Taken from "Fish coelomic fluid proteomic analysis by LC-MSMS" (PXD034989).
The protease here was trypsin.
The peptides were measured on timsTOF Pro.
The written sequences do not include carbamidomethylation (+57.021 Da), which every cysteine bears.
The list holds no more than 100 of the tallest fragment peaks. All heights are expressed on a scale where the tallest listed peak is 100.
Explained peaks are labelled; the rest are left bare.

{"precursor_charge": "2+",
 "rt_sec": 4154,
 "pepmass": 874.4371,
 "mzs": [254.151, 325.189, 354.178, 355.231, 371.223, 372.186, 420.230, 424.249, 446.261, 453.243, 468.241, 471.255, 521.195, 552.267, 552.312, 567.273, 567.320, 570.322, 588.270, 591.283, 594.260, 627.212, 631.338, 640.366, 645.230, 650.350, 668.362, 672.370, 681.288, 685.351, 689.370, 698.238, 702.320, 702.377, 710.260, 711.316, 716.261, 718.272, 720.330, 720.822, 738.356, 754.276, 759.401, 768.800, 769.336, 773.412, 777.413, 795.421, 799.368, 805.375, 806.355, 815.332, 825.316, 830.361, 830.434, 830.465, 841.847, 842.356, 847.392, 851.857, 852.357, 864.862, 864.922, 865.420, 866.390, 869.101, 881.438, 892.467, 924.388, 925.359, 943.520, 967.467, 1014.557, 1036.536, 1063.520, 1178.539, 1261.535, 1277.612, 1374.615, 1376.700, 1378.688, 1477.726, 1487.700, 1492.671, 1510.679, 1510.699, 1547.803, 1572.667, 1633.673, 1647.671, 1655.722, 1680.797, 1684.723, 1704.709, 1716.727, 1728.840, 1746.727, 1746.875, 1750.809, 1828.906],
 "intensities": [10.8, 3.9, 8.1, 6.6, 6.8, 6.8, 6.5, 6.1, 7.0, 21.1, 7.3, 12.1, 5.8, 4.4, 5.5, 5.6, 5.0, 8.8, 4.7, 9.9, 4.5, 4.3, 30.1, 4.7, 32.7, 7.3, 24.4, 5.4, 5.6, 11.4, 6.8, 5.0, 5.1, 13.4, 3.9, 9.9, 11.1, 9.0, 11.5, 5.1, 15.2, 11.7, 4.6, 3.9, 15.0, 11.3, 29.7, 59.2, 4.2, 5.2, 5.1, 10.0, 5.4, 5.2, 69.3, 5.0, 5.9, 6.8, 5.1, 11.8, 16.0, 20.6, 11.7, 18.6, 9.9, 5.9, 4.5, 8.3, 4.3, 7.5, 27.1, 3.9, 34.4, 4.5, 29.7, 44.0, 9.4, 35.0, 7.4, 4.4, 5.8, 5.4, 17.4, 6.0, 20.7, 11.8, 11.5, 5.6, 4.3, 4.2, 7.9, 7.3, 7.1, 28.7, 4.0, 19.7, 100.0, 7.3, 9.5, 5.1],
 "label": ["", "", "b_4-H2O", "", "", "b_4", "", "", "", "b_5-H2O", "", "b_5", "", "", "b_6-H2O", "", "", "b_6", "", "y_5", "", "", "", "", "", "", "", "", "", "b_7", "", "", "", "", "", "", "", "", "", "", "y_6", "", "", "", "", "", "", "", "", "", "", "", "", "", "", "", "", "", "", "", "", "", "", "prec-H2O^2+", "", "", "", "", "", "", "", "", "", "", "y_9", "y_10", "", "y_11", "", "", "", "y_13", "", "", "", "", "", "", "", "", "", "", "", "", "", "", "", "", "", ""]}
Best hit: AQATVVDPVEFGNSWK
Certainty: 0.99
Chemical formula: C79H118N20O25 | Error: +1.1 ppm | Matched intensity: 19% | Bond coverage: 7 of 15 | Precursor neutral mass: 1746.860 Da